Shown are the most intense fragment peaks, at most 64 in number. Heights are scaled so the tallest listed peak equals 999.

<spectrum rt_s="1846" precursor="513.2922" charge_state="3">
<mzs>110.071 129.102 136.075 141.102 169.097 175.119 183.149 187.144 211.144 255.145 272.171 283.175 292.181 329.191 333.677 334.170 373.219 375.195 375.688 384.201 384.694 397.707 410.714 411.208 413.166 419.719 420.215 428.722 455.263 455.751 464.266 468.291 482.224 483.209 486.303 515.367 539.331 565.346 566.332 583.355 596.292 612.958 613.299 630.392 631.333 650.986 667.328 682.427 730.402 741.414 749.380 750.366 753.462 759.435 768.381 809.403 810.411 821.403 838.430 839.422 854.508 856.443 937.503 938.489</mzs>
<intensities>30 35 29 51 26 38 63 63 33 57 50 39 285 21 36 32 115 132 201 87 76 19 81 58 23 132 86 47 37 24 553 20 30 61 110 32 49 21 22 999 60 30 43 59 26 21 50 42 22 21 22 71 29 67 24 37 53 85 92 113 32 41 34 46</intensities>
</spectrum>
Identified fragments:
ion	m/z
imm. H	110.07
y1	175.12
internal PL-CO	183.15
internal PL	211.14
y2-NH3	255.15
y2	272.17
y5-H2O^2	283.18
y5^2	292.18
b6-H2O^2	333.68
b6-NH3^2	334.17
y3	373.22
b7-H2O^2	384.20
b7-NH3^2	384.69
b8-H2O^2	419.72
b8-NH3^2	420.22
b8^2	428.72
y4-H2O	468.29
b4-H2O	482.22
b4-NH3	483.21
y4	486.30
y5-H2O	565.35
y5-NH3	566.33
y5	583.36
b5-NH3	596.29
b6-NH3	667.33
y6	682.43
y7	753.46
b7-NH3	768.38
b8-H2O	838.43
b8-NH3	839.42
y8	854.51
b8	856.44
b9-H2O	937.50
b9-NH3	938.49
Sequence: QPHHLATAVPLTPR (very high, 99%)
Chemical formula: C69H112N22O18
Mass error: +1.5 ppm
Explained intensity: 60%
Protein match: Endonuclease/exonuclease/phosphatase family domain-containing protein 1 (EEPD1, Q7L9B9)
Residues: 123-136
Organism: Homo sapiens
Neutral mass: 1536.855 Da

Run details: The sample was sourced from Homo sapiens. Ion dissociation was performed by HCD.